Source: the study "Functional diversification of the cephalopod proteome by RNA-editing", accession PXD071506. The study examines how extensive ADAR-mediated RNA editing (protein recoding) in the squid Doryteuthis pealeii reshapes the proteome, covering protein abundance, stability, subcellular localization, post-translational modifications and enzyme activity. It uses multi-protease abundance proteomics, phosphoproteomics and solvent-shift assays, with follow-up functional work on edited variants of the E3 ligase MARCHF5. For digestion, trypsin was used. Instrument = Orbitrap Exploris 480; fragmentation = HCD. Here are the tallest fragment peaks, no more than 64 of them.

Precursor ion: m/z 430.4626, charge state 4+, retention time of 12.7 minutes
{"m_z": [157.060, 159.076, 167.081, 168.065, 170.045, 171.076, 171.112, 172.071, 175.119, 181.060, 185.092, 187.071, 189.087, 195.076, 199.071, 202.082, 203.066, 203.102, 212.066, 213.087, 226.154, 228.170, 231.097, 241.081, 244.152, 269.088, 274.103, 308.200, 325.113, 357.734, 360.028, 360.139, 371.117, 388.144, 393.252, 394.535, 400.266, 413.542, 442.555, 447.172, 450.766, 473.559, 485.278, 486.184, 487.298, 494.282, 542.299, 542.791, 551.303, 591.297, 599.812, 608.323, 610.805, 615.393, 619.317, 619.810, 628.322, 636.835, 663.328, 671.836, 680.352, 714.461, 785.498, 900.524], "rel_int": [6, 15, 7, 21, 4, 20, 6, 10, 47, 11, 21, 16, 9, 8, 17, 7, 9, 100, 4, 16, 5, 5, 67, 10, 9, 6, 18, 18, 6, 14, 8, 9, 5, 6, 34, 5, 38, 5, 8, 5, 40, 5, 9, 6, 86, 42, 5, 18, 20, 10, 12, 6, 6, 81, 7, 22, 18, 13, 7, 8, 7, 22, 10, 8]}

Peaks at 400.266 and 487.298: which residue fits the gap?
Between the peaks lies a gap of 87.032, matching serine (S), for which the residue mass is 87.032.

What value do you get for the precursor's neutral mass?
Result 1717.821 Da; calc: (m/z − 1.00728) × 4.

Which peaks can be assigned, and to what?
159.076 (internal-DA-CO), 167.081 (internal-SP-H2O), 171.112 (internal-AV), 172.071 (internal-GN), 175.119 (y(1)), 185.092 (internal-SP), 187.071 (internal-DA), 202.082 (internal-NS), 203.066 (internal-SD), 203.102 (a(2)), 213.087 (b(2)-H2O), 226.154 (internal-PK), 228.170 (internal-VK), 231.097 (b(2)), 244.152 (y(4)++), 274.103 (internal-ESG), 308.200 (y(5)++), 357.734 (y(6)++), 360.139 (b(3)), 388.144 (internal-ESGN), 393.252 (y(7)++), 400.266 (y(3)), 447.172 (b(4)), 450.766 (y(8)++), 485.278 (y(9)-H2O++), 486.184 (b(5)-H2O), 487.298 (y(4)), 494.282 (y(9)++), 542.299 (y(10)-H2O++), 542.791 (y(10)-NH3++), 551.303 (y(10)++), 599.812 (y(11)-NH3++), 608.323 (y(11)++), 615.393 (y(5)), 628.322 (y(12)-NH3++), 636.835 (y(12)++), 671.836 (y(13)-NH3++), 680.352 (y(13)++), 714.461 (y(6)), 785.498 (y(7)), 900.524 (y(8))

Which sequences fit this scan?
TEESGNNSDAVKSPKR
Confidence in the match: 0.99

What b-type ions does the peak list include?
b2, b3 and b4.

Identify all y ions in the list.
y1, y3, y4, y5, y6, y7, y8, y9, y10, y11, y12 and y13.

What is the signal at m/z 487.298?
That's y(4) at m/z 487.298, in other words the last 4 residues (SPKR), charge 1+.

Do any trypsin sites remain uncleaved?
Number missed: 2, directly after K12 and K15.